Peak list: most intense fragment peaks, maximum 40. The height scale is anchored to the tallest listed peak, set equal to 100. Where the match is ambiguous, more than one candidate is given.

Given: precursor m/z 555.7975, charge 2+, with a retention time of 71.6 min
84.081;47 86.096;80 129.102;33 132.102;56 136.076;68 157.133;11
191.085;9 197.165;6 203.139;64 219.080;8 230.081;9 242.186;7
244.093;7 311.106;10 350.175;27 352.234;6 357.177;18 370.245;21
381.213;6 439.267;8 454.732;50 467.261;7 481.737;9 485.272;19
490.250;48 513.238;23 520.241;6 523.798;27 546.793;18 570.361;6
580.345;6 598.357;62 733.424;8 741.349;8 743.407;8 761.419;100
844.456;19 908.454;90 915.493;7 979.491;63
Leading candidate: KLQDLYM[Oxidation]AL
Conf.: confident
Modified residues: oxidation on M7 | Chemical formula: C50H83N11O15S | Calculated mass: 1109.5791 Da | Precursor mass error: +1.2 ppm | Share of listed intensity explained: 94% | Backbone bonds with an ion: 7 of 8 | Source protein: ATP-dependent RNA helicase DHX29 (DHX29, Q7Z478) | Location: 123-131 | Taxon: Homo sapiens | Observed mass: 1109.580 Da | Stretches of unproven order: K1-L2
Interpreted peaks: 761.419 b6 | 908.454 b7 | 86.096 immonium L/I | 136.076 immonium Y | 203.139 y2 | 979.491 b8 | 598.357 b5 | 132.102 y1 | 454.732 b7²⁺ | 490.250 b8²⁺ | 84.081 immonium K-NH3 | 523.798 parent-CH4SO²⁺ | 350.175 y3 | 513.238 y4 | 370.245 b3 | 485.272 b4 | 844.456 b7-CH4SO | 357.177 int LQD | 546.793 parent-H2O²⁺ | 311.106 int YM[Oxidation] | 481.737 b8-NH3²⁺ | 191.085 int M[Oxidation]A-CO | 733.424 a6 | 741.349 y6 | 743.407 b6-H2O | 219.080 int M[Oxidation]A | 915.493 b8-CH4SO | 242.186 b2 | 467.261 b4-H2O | 244.093 int QD | 381.213 b6²⁺ | 520.241 int QDLY | 570.361 a5 | 352.234 b3-H2O | 580.345 b5-H2O

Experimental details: Organism of origin: Homo sapiens. Sample conditions: run type: fraction series; strain: SK-N-MC expressing HLA-A*02:01; material: cells; health: Ewing sarcoma; treatment: interferon gamma; dose: 100 IU/mL; time: 24 h; extract: HLA class I peptides (bb7.2 immunoprecipitation); fraction: 8. Take into account that no protease digestion was applied to these peptides. Run on Orbitrap Fusion, fragmented with HCD.